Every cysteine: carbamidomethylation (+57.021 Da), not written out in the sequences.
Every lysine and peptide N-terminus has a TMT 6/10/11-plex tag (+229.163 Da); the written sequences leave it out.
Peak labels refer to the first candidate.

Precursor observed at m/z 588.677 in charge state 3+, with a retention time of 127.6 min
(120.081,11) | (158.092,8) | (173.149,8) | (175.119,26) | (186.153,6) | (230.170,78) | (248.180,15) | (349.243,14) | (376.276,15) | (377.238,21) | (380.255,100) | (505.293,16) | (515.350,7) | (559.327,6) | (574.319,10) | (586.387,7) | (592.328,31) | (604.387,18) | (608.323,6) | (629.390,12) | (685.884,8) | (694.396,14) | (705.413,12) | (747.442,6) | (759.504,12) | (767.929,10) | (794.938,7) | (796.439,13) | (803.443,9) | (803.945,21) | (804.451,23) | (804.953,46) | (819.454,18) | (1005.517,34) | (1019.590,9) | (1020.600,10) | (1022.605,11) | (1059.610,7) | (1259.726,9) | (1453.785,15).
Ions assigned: 120.081 = imm(F); 158.092 = y1-NH3; 175.119 = y1; 230.170 = tag ion; 349.243 = a1; 377.238 = b1; 380.255 = y4(2+); 505.293 = b2; 515.350 = y2-NH3; 574.319 = b3-H2O; 592.328 = b3; 629.390 = y3-NH3; 685.884 = y10-NH3(2+); 694.396 = y10(2+); 705.413 = b4; 759.504 = y4; 819.454 = b5; 1005.517 = b7; 1059.610 = y7; 1259.726 = y9
Ranked matches:
* FQSLNADINKR | 99%
Chemical formula: C72[13C]8H132N20[15N]2O22
Matched intensity: 63%
Bond coverage: 7 of 10
Organism: Homo sapiens
Observed mass: 1763.009 Da
Order not fixed by the main ion series: A6-D7, I8-K10

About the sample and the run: The specimen is from Homo sapiens. The sample: material: lung tissue; clinical group: never-smoker lung adenocarcinoma without EGFR or ALK alteration; extract: tryptic peptides, high-pH reversed-phase fraction, global proteome; fraction: 17. The protease here was trypsin. Tandem mass spectra were obtained on Q Exactive by means of HCD fragmentation.